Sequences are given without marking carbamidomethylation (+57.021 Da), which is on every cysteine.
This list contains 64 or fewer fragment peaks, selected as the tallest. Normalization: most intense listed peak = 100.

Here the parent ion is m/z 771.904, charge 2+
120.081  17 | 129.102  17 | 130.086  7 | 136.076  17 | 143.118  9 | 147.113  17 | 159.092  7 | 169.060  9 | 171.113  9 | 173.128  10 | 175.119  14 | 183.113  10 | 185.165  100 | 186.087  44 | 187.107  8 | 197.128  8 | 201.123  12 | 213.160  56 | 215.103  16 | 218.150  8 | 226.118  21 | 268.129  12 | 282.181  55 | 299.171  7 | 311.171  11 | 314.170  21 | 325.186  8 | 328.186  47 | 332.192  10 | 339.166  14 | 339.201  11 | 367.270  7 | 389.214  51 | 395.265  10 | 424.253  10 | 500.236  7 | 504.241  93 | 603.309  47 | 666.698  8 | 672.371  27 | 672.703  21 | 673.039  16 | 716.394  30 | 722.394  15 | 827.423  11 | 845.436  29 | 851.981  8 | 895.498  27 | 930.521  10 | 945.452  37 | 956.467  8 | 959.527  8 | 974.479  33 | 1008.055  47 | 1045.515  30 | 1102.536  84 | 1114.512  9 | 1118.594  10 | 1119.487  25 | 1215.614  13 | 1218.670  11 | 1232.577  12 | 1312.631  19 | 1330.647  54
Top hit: LVS[+27.9949]IGAEEIVDGNAK (prob. 90%)
PTMs: formylation on S3 | Formula: C66H111N17O25 | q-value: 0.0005 | Protein: Alpha-actinin-4 (ACTN4, O43707) | Neutral mass: 1541.793 Da | Stretches of unproven order: L1-V2
Fragment ions: a2 185.165, y5 504.241, y11 1102.536, b2 213.160, y13 1330.647, y4 389.214, y6 603.309, b3 328.186, int. NA 186.087, y9 974.479, y7 716.394, y10 1045.515, y8 845.436, y13-H2O 1312.631, y1-H2O 129.102, y1 147.113, int. VS[+27.9949] 215.103, y12 1215.614, y2-NH3 201.123, y3 332.192, int. IG-CO 143.118, int. IG 171.113, y2 218.150, int. VS[+27.9949]-CO 187.107, y9-H2O 956.467, y1-NH3 130.086

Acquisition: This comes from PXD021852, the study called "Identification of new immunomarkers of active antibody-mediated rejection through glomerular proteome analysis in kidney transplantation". Sample from Homo sapiens. The sample: material: laser-microdissected glomeruli from FFPE kidney allograft biopsy. Enzyme: trypsin. For these measurements the instrument was Orbitrap Fusion Lumos.